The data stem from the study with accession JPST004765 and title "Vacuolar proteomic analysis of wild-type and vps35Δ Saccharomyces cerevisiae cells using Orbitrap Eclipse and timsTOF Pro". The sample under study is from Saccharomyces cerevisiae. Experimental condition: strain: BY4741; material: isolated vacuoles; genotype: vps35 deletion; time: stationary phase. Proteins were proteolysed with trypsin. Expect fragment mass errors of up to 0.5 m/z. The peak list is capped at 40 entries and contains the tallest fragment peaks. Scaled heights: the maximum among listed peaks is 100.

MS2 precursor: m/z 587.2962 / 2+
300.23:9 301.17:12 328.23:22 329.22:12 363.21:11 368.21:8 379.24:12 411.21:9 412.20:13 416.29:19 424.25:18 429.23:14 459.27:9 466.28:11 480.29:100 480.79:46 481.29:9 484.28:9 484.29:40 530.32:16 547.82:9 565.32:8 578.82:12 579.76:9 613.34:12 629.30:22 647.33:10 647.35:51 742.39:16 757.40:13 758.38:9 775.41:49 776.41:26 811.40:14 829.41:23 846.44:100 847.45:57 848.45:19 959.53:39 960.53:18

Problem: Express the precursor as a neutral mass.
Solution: A neutral mass of 1172.578 Da follows from (m/z − 1.00728) × 2.

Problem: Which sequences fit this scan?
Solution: DVLAQYHEAK
Confidence: 99%

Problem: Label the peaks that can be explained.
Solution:
y4	484.29
y5	647.35
y6	775.41
y7	846.44
y8	959.53
y8^2	480.29
b3	328.23
y4-18	466.28
y5-18	629.30
y6-18	757.40
y7-17	829.41
a3	300.23
y6 M+1	776.41
y7 M+1	847.45
y8 M+1	960.53

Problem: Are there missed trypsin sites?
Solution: No.

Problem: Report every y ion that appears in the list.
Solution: y4, y5, y6, y7 and y8.

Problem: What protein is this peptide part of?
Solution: Transcription regulatory protein SNF6 (SNF6, P18888), residues 235 to 244.

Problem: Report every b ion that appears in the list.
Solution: b3.